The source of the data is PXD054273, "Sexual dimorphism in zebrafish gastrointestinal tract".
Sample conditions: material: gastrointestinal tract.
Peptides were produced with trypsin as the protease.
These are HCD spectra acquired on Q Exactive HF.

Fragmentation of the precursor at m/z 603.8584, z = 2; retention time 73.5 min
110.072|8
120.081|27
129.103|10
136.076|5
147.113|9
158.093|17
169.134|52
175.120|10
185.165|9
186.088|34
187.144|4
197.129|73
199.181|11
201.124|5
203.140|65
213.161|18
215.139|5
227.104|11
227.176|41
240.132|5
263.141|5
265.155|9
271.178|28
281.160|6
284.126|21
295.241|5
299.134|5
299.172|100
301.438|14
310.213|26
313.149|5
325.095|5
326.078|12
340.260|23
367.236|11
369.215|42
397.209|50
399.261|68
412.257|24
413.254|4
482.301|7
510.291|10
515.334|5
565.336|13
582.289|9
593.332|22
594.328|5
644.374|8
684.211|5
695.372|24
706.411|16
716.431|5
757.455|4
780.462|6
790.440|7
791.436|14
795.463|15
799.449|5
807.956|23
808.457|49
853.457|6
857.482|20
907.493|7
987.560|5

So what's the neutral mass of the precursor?
With 1.00728 as the proton mass, (m/z − 1.00728) × 2 = 1205.702 Da.

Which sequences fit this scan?
#1 NALLPEGIPVLA [almost certain, 99%]

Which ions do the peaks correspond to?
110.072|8 unknown
120.081|27 unknown
129.103|10 unknown
136.076|5 unknown
147.113|9 unknown
158.093|17 a2
169.134|52 unknown
175.120|10 unknown
185.165|9 unknown
186.088|34 b2
187.144|4 unknown
197.129|73 unknown
199.181|11 unknown
201.124|5 unknown
203.140|65 y2
213.161|18 unknown
215.139|5 unknown
227.104|11 unknown
227.176|41 unknown
240.132|5 unknown
263.141|5 unknown
265.155|9 unknown
271.178|28 a3
281.160|6 b3-18
284.126|21 internal PEG
295.241|5 unknown
299.134|5 unknown
299.172|100 b3
301.438|14 unknown
310.213|26 internal IPV
313.149|5 unknown
325.095|5 unknown
326.078|12 unknown
340.260|23 unknown
367.236|11 internal GIPV
369.215|42 unknown
397.209|50 internal LPEG
399.261|68 y4
412.257|24 b4
413.254|4 unknown
482.301|7 unknown
510.291|10 unknown
515.334|5 unknown
565.336|13 unknown
582.289|9 unknown
593.332|22 internal PEGIPV
594.328|5 unknown
644.374|8 unknown
684.211|5 unknown
695.372|24 b7
706.411|16 unknown
716.431|5 unknown
757.455|4 unknown
780.462|6 a8
790.440|7 b8-18
791.436|14 b8-17
795.463|15 y8
799.449|5 unknown
807.956|23 unknown
808.457|49 b8
853.457|6 unknown
857.482|20 unknown
907.493|7 unknown
987.560|5 b10-17

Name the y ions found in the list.
y2, y4 and y8.

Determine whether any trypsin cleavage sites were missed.
No site was missed.

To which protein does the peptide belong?
Microsomal triglyceride transfer protein large subunit (mttp, A0A0R4IVV0), residues 477 to 488.

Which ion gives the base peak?
m/z 299.172 is identified as b3, representing the first 3 residues (NAL), charge 1+.